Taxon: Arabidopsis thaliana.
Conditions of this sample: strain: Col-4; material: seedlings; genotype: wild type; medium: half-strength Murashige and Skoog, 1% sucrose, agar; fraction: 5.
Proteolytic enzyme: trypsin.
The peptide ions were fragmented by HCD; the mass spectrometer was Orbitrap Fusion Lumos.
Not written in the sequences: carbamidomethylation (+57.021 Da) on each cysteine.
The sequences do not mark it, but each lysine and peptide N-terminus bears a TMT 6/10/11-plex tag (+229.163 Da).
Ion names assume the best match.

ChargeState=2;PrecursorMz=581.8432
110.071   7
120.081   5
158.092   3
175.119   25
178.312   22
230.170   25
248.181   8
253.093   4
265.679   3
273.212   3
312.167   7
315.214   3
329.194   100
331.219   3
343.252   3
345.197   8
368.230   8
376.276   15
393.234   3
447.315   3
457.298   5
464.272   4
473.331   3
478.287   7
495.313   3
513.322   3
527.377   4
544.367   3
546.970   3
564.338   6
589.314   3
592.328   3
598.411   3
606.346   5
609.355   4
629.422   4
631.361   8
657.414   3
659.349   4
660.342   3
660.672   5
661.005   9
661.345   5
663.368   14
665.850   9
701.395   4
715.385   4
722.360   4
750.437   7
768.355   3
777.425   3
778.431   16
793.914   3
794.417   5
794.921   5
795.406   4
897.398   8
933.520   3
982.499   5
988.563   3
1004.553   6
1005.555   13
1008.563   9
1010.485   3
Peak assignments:
175.12 y1 +R
777.43 y7
631.36 b5
778.43 b6 +F
988.56 b8 +PL
158.09 y1-NH3
368.23 y3-NH3
659.35 y6-NH3
750.44 a6
120.08 F immonium
230.17 cleaved tag
Peptide call: GVTSGFPLR (secure)
PTMs: only the fixed ones | Elemental formula: C50[13C]4H88N13[15N]O14 | Calculated mass: 1161.6709 Da | Bond coverage: 4 of 8 | Source protein: Multifunctional methyltransferase subunit TRM112 homolog A (TRM112A, Q8LFJ5) | Observed mass: 1161.672 Da | Order not shown by the fragments: G1-V2, T3-G5, P7-L8